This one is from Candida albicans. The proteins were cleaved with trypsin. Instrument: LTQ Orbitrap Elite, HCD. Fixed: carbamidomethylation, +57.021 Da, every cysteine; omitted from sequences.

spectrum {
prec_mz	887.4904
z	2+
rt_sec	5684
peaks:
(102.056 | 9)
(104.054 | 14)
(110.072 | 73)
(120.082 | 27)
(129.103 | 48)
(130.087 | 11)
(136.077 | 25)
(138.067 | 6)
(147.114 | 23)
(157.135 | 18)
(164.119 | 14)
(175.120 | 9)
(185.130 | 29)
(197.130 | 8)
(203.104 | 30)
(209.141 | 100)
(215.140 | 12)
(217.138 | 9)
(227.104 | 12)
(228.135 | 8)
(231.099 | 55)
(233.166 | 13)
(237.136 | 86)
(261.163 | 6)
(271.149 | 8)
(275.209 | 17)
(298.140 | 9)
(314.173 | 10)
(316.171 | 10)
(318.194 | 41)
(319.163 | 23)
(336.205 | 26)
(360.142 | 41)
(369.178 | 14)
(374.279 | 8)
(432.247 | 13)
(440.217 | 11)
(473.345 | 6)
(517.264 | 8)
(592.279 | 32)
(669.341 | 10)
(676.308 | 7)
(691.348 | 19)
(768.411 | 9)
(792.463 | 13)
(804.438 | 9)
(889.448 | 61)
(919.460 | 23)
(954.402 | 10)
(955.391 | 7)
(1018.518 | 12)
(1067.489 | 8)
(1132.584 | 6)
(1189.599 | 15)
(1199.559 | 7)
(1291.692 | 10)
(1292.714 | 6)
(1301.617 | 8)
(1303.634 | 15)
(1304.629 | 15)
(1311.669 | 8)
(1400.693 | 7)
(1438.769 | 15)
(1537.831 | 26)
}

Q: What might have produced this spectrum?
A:
1) HVVFGEVVDGFDVVKK (fairly high)

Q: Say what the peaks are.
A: 147.11 y1, 275.21 y2, 374.28 y3, 473.35 y4, 792.46 y7, 1291.69 y12, 1438.77 y13, 1537.83 y14, 237.14 b2, 336.21 b3, 669.34 b6, 768.41 b7, 1301.62 b12, 1400.69 b13, 129.10 y1-H2O, 130.09 y1-NH3, 318.19 b3-H2O, 209.14 a2, 314.17 VVD internal, 102.06 immonium E, 110.07 immonium H, 120.08 immonium F
Probable second peptide in the scan: TEELNGNVDIVCIGDK (2+), giving 231.10 b2, 319.16 y3, 360.14 b3, 432.25 y4, 592.28 y5, 691.35 y6, 804.44 y7, 919.46 y8, 1189.60 y11, 1303.63 y12